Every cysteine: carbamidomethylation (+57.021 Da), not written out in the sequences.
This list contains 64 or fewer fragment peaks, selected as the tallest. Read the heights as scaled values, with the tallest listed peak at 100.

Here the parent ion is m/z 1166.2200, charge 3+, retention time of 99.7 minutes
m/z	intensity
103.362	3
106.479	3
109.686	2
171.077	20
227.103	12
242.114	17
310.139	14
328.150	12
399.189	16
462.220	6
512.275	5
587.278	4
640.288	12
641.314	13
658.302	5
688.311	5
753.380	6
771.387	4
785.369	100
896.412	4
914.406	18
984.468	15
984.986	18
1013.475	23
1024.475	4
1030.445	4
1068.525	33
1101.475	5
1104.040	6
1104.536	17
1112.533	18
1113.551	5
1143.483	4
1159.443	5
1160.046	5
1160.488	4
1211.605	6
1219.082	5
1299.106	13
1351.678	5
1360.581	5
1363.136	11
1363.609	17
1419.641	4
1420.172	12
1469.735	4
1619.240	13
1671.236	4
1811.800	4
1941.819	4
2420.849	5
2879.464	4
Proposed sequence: STAPETAIECTQ[Deamidated]APAPASEDEKVVVEPPEGEEK, 0.55; alternatively STAPETAIECTQAPAPASEDEKVVVEPPEGEEK picked at isotope +1, 0.35
Protein: Chromodomain-helicase-DNA-binding protein 4 (CHD4, Q14839)
Peak labels, assuming the first:
- 171.077: b2-H2O
- 227.103: internal PE
- 242.114: b3-H2O
- 310.139: internal PET-H2O
- 328.150: internal PET
- 399.189: internal TAPE
- 462.220: y4
- 587.278: b6
- 640.288: b7-H2O
- 641.314: internal PETAIE
- 658.302: b7
- 688.311: y6
- 753.380: b8-H2O
- 771.387: b8
- 785.369: y7
- 896.412: y8-H2O
- 914.406: y8
- 984.468: y18^2
- 1013.475: y9
- 1068.525: y20^2
- 1104.040: y21^2
- 1112.533: y10
- 1143.483: b11-H2O
- 1160.046: y22-NH3^2
- 1211.605: y11
- 1219.082: y23^2
- 1299.106: y24^2
- 1363.609: y25^2
- 1420.172: y26^2
- 1619.240: y30^2

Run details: Sample species: Homo sapiens. Recorded for this sample: material: cell line. Proteins were subjected to digestion with trypsin. The method of fragmentation was HCD.